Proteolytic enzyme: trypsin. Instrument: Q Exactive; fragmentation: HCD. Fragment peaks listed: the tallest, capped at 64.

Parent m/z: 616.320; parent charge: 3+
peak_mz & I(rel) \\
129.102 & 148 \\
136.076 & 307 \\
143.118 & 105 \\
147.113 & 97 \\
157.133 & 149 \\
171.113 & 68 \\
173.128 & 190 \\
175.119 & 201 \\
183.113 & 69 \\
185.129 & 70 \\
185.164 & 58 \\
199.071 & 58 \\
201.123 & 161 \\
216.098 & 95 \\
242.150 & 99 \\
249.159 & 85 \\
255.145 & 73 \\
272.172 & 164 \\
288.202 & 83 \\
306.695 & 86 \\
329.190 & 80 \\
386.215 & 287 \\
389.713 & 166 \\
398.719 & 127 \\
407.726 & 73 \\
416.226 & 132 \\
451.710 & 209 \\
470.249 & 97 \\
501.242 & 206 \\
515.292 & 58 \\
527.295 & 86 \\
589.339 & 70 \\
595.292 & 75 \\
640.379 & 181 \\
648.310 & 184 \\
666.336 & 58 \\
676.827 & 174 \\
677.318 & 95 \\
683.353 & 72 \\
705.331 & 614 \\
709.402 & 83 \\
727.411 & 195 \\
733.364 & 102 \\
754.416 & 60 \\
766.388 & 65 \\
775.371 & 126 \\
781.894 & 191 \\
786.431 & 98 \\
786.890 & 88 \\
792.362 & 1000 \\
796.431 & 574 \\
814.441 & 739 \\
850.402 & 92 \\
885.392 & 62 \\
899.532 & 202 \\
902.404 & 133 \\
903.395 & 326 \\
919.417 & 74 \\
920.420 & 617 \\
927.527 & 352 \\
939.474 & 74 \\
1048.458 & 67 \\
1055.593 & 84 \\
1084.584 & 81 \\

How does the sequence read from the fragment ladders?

The 3+ precursor ion, m/z 616.320, has neutral mass 1845.938 Da.

y ions read from the C-terminal end; the starting point is water plus a proton (19.018):
y1 175.119: +156.101 = R
y2 272.172: +97.053 = P
y3 386.215: +114.043 = N
y4 501.242: +115.027 = D
y5 648.310: +147.068 = F
y6 705.331: +57.021 = G
y7 792.362: +87.031 = S
y8 920.420: +128.058 = Q
The whole peptide (MH+) lies 926.53 above the last y ion, matching unidentified residues

Take a proton (1.007) as the start and read the b series from the N-terminus:
b 527.295: +526.288 = unidentified residues
b 640.379: +113.084 = L/I
b 727.411: +87.032 = S
b 814.441: +87.030 = S
b 927.527: +113.086 = L/I
b 1055.593: +128.066 = Q

The steps fix [gap 526.288]LSSLQSGFDNPR, where a mass stands for residues that they leave open. Read L as L or I.

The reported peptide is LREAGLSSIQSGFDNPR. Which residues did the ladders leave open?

LREAG accounts for the 526.288 gap (calc. 526.286).
Whole peptide: calculated 1845.933 Da, measured 1845.938.

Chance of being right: 99%
Labelled peaks:
792.362 → y7
814.441 → b8
920.420 → y8
705.331 → y6
796.431 → b8-H2O
927.527 → b9
903.395 → y8-NH3
386.215 → y3
451.710 → y8-H2O²⁺
501.242 → y4
899.532 → a9
175.119 → y1
727.411 → b7
173.128 → LS-CO internal
648.310 → y5
640.379 → b6
272.172 → y2
201.123 → LS internal
902.404 → y8-H2O
398.719 → b8-H2O²⁺
143.118 → GL-CO internal
242.150 → IQ internal
216.098 → QS internal
527.295 → b5
1055.593 → b10
709.402 → b7-H2O
407.726 → b8²⁺
255.145 → y2-NH3
183.113 → LS-H2O internal
171.113 → GL internal